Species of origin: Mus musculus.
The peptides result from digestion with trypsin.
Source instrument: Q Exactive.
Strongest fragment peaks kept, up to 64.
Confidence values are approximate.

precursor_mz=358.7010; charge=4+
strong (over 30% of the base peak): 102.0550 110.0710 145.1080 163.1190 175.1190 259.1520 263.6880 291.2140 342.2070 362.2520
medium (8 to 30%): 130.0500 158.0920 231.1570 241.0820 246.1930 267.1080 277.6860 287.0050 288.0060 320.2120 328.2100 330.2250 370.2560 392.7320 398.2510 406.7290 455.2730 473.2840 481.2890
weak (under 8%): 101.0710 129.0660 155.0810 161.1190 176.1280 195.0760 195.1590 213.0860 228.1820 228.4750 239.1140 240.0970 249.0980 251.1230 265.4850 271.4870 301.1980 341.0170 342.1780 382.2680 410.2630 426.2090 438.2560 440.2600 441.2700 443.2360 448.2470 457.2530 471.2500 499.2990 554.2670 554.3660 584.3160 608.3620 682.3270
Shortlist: {"[+144.1021]-K[+144.1021]HEEEEAK[+144.1021]": 0.99}
Modified residues: an iTRAQ 4-plex tag on the N-terminus, an iTRAQ 4-plex tag on K1 and an iTRAQ 4-plex tag on K8
Chemical formula: C53[13C]9H102N15[15N]3O20
Theoretical neutral mass: 1430.7731 Da
Precursor error: +1.3 ppm
Share of listed intensity explained: 38%
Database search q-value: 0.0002
From protein: Proteasome subunit alpha type-4 (Psma4, Q9R1P0)
Order taken from the database: K1-H2
Identified fragments:
| m/z | ion |
|---|---|
| 110.0710 | imm. H |
| 291.2140 | y1 |
| 102.0550 | imm. E |
| 362.2520 | y2 |
| 342.2070 | b3 2+ |
| 145.1080 | intact tag |
| 406.7290 | b4 2+ |
| 277.6860 | b2 2+ |
| 473.2840 | y3-H2O |
| 271.4870 | b4 3+ |
| 471.2500 | b5 2+ |
| 554.3660 | b2 |
| 228.4750 | b3 3+ |